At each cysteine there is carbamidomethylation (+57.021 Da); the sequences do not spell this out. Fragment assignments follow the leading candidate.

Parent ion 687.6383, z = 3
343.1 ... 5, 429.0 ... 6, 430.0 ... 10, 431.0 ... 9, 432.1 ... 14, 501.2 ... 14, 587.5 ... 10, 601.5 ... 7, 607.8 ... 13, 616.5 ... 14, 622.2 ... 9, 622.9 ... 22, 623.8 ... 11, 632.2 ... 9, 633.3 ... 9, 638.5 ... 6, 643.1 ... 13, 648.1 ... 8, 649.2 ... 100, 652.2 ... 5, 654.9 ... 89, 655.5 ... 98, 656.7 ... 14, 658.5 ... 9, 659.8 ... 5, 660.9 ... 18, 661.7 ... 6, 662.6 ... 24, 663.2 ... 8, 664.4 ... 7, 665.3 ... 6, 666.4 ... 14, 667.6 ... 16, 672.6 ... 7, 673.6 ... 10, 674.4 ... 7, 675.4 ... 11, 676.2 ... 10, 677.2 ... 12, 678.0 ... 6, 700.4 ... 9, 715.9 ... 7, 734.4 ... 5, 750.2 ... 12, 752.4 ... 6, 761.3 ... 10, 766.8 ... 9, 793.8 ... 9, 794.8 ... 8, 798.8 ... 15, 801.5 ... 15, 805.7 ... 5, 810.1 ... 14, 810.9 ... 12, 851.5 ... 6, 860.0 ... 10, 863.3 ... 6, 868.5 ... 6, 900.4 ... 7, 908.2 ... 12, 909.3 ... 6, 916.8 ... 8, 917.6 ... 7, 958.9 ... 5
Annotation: 587.5 (y5); 700.4 (y6); 607.8 (y10^2+); 766.8 (y12^2+); 860.0 (y14^2+); 343.1 (b3); 666.4 (b6); 632.2 (b11-98^2+); 649.2 (y11-98^2+ or b6-17); 654.9 (p-98^3+)
Possible peptides:
1. LDNVSHT[Phospho]PSS[Phospho]YIETLPK - 45%
2. LDNVSHT[Phospho]PS[Phospho]SYIETLPK - 35%
Too few site-determining ions to place the modification firmly.
From protein: Nucleosome assembly protein 1-like 4 (Nap1l4, Q78ZA7) | Residues: 45-61 | Precursor neutral mass: 2059.893 Da

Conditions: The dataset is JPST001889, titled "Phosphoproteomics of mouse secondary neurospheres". This one is from Mus musculus. The sample: material: secondary neurospheres (neural stem cells). Proteins were proteolysed with trypsin. MS instrument: LTQ Orbitrap. Expect fragment mass errors of up to 0.5 m/z.